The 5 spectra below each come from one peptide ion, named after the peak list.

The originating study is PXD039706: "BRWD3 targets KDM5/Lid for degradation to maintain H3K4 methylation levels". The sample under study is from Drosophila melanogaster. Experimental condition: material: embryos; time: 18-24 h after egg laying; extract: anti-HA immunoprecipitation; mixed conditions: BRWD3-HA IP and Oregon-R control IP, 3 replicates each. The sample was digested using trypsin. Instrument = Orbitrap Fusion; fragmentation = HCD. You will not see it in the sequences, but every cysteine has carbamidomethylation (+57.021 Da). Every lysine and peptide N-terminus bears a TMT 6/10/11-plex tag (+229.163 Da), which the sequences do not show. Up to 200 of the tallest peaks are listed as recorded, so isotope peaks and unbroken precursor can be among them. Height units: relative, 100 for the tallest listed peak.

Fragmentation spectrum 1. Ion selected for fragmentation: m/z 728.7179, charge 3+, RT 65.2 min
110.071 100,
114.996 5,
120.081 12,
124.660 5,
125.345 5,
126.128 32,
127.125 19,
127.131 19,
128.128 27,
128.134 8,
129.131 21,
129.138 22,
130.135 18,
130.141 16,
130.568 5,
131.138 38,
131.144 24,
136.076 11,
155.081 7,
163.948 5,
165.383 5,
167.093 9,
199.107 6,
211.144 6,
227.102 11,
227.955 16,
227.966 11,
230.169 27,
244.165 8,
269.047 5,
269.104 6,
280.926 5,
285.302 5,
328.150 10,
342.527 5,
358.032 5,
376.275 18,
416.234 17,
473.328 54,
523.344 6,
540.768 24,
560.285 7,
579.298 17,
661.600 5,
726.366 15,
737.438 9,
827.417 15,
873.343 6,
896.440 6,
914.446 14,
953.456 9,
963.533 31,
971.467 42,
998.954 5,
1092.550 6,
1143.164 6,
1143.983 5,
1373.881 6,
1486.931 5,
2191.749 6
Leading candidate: ADYFTSGHIPETYPK
Posterior probability: 99%
Chemical formula: C96[13C]8H152N20[15N]2O29; Error: +0.6 ppm; Intensity explained: 77%
Matched peaks:
- 110.071: imm(H)
- 120.081: imm(F)
- 126.128: reporter ion
- 127.125: reporter ion
- 127.131: reporter ion
- 128.128: reporter ion
- 128.134: reporter ion
- 129.131: reporter ion
- 129.138: reporter ion
- 130.135: reporter ion
- 130.141: reporter ion
- 131.138: reporter ion
- 131.144: reporter ion
- 136.076: imm(Y)
- 199.107: internal-PE-CO
- 211.144: internal-IP
- 227.102: internal-PE
- 230.169: cleaved tag
- 328.150: internal-PET
- 376.275: y1
- 416.234: b2
- 473.328: y2
- 579.298: b3
- 726.366: b4
- 737.438: y4
- 827.417: b5
- 896.440: b6-H2O
- 914.446: b6
- 953.456: b7-H2O
- 963.533: y6
- 971.467: b7

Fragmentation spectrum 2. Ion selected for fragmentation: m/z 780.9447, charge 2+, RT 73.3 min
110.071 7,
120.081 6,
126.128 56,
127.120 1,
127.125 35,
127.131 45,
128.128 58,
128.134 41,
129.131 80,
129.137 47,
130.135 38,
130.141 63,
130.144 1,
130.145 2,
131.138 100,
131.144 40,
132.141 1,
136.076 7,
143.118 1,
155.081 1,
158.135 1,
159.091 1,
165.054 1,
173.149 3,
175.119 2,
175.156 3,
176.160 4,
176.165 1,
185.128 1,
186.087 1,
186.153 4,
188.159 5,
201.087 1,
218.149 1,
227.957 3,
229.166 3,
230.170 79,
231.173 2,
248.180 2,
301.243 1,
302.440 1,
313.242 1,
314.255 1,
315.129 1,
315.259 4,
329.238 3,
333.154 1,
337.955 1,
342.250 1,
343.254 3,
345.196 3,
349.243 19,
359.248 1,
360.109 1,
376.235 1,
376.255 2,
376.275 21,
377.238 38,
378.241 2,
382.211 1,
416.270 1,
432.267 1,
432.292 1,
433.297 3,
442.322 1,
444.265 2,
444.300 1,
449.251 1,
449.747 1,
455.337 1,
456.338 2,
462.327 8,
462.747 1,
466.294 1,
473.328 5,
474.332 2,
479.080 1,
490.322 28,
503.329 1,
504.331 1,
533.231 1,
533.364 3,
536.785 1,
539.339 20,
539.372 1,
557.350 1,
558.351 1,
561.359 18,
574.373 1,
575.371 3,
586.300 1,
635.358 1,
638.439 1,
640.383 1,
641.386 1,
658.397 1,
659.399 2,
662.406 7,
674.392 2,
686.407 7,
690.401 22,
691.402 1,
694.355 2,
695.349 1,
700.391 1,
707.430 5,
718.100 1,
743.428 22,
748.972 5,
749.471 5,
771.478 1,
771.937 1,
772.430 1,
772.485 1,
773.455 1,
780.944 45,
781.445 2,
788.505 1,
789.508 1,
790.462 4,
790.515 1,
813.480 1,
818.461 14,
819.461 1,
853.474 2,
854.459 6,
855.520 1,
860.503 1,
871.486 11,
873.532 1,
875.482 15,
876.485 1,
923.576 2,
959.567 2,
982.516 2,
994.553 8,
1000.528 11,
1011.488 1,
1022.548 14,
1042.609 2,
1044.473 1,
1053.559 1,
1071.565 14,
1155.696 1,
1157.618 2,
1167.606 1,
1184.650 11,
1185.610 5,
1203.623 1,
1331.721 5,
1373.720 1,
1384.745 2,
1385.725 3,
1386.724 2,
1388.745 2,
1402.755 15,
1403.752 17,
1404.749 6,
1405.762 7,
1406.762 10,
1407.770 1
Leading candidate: FLAEQGFYK
Posterior probability: 99%
Chemical formula: C70[13C]8H115N13[15N]2O18; Error: -0.3 ppm; Intensity explained: 83%
Matched peaks:
- 120.081: imm(F)
- 126.128: reporter ion
- 127.120: reporter ion
- 127.125: reporter ion
- 127.131: reporter ion
- 128.128: reporter ion
- 128.134: reporter ion
- 129.131: reporter ion
- 129.137: reporter ion
- 130.135: reporter ion
- 130.141: reporter ion
- 130.144: reporter ion
- 130.145: reporter ion
- 131.138: reporter ion
- 131.144: reporter ion
- 132.141: reporter ion iso1
- 136.076: imm(Y)
- 185.128: internal-LA
- 186.087: internal-QG
- 201.087: internal-AE
- 230.170: cleaved tag
- 231.173: cleaved tag iso1
- 315.129: internal-EQG
- 333.154: internal-QGF
- 349.243: a1
- 359.248: y1-NH3
- 376.275: y1
- 377.238: b1
- 378.241: b1 iso1
- 462.327: a2
- 490.322: b2
- 533.364: a3
- 539.339: y2
- 561.359: b3
- 662.406: a4
- 686.407: y3
- 690.401: b4
- 691.402: b4 iso1
- 743.428: y4
- 771.937: precursor-H2O^2
- 780.944: precursor^2
- 781.445: precursor^2 iso1
- 790.462: a5
- 818.461: b5
- 819.461: b5 iso1
- 854.459: y5-NH3
- 871.486: y5
- 875.482: b6
- 876.485: b6 iso1
- 982.516: y6-H2O
- 994.553: a7
- 1000.528: y6
- 1022.548: b7
- 1053.559: y7-H2O
- 1071.565: y7
- 1157.618: a8
- 1167.606: b8-H2O
- 1184.650: y8
- 1185.610: b8

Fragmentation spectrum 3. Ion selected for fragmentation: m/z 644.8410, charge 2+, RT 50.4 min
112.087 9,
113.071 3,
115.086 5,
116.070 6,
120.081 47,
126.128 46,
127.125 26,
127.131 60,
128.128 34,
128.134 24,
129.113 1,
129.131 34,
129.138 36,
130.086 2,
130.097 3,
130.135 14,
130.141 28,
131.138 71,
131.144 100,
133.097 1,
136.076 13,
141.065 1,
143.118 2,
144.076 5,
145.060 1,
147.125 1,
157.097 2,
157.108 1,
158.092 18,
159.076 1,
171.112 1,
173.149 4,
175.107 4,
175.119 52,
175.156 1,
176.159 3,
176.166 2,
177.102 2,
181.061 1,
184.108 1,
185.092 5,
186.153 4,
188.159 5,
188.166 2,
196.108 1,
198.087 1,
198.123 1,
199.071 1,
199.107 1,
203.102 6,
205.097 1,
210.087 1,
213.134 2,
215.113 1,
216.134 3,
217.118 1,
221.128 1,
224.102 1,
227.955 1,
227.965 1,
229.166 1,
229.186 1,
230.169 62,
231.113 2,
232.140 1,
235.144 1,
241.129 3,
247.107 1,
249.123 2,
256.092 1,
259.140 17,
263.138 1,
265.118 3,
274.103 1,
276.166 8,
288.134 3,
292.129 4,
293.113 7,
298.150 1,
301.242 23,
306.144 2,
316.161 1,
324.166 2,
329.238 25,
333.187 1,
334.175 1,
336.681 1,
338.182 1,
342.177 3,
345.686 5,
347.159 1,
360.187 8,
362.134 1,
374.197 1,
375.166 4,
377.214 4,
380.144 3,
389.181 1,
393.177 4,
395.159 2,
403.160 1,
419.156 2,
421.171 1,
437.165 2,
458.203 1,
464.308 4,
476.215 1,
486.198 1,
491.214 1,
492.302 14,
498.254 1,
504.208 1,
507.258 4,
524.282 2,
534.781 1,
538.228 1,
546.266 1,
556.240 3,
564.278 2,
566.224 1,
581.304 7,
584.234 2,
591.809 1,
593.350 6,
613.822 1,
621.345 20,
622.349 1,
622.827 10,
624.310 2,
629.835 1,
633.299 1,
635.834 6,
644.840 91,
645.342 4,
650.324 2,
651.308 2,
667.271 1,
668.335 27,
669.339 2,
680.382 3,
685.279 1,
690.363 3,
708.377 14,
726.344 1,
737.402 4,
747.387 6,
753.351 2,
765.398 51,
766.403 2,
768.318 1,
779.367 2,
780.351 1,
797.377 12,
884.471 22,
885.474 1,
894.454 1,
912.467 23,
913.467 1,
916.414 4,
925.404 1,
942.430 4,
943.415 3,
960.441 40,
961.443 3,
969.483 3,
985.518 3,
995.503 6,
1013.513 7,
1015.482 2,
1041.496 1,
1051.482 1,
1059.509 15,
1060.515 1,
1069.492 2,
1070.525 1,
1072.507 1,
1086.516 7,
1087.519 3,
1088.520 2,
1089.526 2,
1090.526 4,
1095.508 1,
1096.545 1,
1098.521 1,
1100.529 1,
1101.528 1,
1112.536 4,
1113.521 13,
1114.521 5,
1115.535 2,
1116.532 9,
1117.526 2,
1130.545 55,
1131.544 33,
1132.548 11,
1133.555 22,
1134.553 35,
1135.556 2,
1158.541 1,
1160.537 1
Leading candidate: VYESGFTTR
Posterior probability: 99%
Chemical formula: C55[13C]4H90N13[15N]O18; Error: +1.0 ppm; Intensity explained: 76%
Matched peaks:
- 112.087: imm(R-NH3)
- 120.081: imm(F)
- 126.128: reporter ion
- 127.125: reporter ion
- 127.131: reporter ion
- 128.128: reporter ion
- 128.134: reporter ion
- 129.113: imm(R)
- 129.131: reporter ion
- 129.138: reporter ion
- 130.135: reporter ion
- 130.141: reporter ion
- 131.138: reporter ion
- 131.144: reporter ion
- 136.076: imm(Y)
- 145.060: internal-SG
- 157.108: y1-H2O
- 158.092: y1-NH3
- 175.107: internal-TT-CO
- 175.119: y1
- 177.102: internal-GF-CO
- 185.092: internal-TT-H2O
- 203.102: internal-TT
- 205.097: internal-GF
- 221.128: internal-FT-CO
- 230.169: cleaved tag
- 231.113: internal-FT-H2O
- 249.123: internal-FT
- 256.092: internal-ESG-H2O
- 259.140: y2-NH3
- 265.118: internal-YE-CO
- 274.103: internal-ESG
- 276.166: y2
- 288.134: internal-GFT-H2O
- 292.129: internal-SGF
- 293.113: internal-YE
- 301.242: a1
- 306.144: internal-GFT
- 329.238: b1
- 360.187: y3-NH3
- 362.134: internal-YES-H2O
- 377.214: y3
- 380.144: internal-YES
- 393.177: internal-SGFT
- 421.171: internal-ESGF
- 437.165: internal-YESG
- 464.308: a2
- 492.302: b2
- 507.258: y4-NH3
- 524.282: y4
- 564.278: y5-NH3
- 581.304: y5
- 593.350: a3
- 621.345: b3
- 622.349: b3 iso1
- 635.834: precursor-H2O^2
- 644.840: precursor^2
- 645.342: precursor^2 iso1
- 650.324: y6-H2O
- 651.308: y6-NH3
- 668.335: y6
- 669.339: y6 iso1
- 680.382: a4
- 690.363: b4-H2O
- 708.377: b4
- 737.402: a5
- 747.387: b5-H2O
- 765.398: b5
- 766.403: b5 iso1
- 779.367: y7-H2O
- 780.351: y7-NH3
- 797.377: y7
- 884.471: a6
- 885.474: a6 iso1
- 894.454: b6-H2O
- 912.467: b6
- 913.467: b6 iso1
- 942.430: y8-H2O
- 943.415: y8-NH3
- 960.441: y8
- 961.443: y8 iso1
- 985.518: a7
- 995.503: b7-H2O
- 1013.513: b7
- 1096.545: b8-H2O

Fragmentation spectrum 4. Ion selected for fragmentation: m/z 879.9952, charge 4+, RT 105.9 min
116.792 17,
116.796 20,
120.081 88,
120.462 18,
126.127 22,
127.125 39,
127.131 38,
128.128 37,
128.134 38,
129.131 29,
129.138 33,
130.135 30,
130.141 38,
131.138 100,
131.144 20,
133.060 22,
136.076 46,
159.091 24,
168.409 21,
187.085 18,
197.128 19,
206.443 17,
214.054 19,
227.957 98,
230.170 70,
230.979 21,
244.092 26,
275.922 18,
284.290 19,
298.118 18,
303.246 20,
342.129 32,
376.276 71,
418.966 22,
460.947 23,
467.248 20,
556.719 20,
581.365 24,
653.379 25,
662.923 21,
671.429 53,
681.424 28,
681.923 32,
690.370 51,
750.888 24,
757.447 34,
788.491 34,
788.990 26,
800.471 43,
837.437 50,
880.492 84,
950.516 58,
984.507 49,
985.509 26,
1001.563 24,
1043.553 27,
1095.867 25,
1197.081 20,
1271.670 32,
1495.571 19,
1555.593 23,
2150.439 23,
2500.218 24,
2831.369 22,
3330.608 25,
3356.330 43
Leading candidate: IQTVENELDQTQEALTLVTGKLEEK
Posterior probability: 90%
Chemical formula: C145[13C]12H265N34[15N]3O52; Error: -0.7 ppm; Intensity explained: 39%
Matched peaks:
- 126.127: reporter ion
- 127.125: reporter ion
- 127.131: reporter ion
- 128.128: reporter ion
- 128.134: reporter ion
- 129.131: reporter ion
- 129.138: reporter ion
- 130.135: reporter ion
- 130.141: reporter ion
- 131.138: reporter ion
- 131.144: reporter ion
- 230.170: cleaved tag
- 376.276: y1
- 581.365: y6^2
- 671.429: b4
- 681.424: y8^2
- 681.923: y8^2 iso1
- 788.491: y10^2
- 788.990: y10^2 iso1
- 800.471: b5
- 1043.553: b7
- 1271.670: b9

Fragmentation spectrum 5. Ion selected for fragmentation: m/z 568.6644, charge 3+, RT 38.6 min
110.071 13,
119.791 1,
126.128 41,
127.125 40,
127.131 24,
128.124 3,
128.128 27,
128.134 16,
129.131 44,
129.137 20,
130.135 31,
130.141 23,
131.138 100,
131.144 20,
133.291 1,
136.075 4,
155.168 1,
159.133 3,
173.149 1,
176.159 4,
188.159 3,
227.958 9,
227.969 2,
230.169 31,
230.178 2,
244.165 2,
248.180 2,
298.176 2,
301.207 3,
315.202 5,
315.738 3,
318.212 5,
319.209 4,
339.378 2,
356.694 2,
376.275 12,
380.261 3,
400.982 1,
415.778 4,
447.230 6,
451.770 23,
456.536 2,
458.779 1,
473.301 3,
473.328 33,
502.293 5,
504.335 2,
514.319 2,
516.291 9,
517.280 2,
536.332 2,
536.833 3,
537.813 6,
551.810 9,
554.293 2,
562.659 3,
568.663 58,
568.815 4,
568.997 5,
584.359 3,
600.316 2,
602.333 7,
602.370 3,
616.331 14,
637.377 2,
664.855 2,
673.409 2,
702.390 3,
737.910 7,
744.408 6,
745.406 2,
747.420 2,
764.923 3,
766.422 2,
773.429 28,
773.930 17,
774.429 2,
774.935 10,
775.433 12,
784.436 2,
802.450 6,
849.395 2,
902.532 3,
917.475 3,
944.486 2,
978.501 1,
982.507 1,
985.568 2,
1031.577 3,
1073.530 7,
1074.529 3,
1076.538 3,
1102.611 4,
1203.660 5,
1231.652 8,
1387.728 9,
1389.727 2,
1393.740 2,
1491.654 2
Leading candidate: AKEDEAEPK
Posterior probability: 99%
Chemical formula: C66[13C]12H129N14[15N]3O24; Error: +0.2 ppm; Intensity explained: 72%
Matched peaks:
- 126.128: reporter ion
- 127.125: reporter ion
- 127.131: reporter ion
- 128.124: reporter ion
- 128.128: reporter ion
- 128.134: reporter ion
- 129.131: reporter ion
- 129.137: reporter ion
- 130.135: reporter ion
- 130.141: reporter ion
- 131.138: reporter ion
- 131.144: reporter ion
- 230.169: cleaved tag
- 301.207: b1
- 376.275: y1
- 451.770: b4^2
- 473.328: y2
- 516.291: b5^2
- 551.810: b6^2
- 562.659: precursor-H2O^3
- 568.663: precursor^3
- 568.997: precursor^3 iso1
- 584.359: y3-H2O
- 602.333: internal-KED
- 602.370: y3
- 616.331: b7^2
- 664.855: b8^2
- 673.409: y4
- 702.390: y8^2
- 784.436: y5-H2O
- 802.450: y5
- 902.532: b4
- 917.475: y6
- 1031.577: b5
- 1102.611: b6
- 1203.660: a7
- 1231.652: b7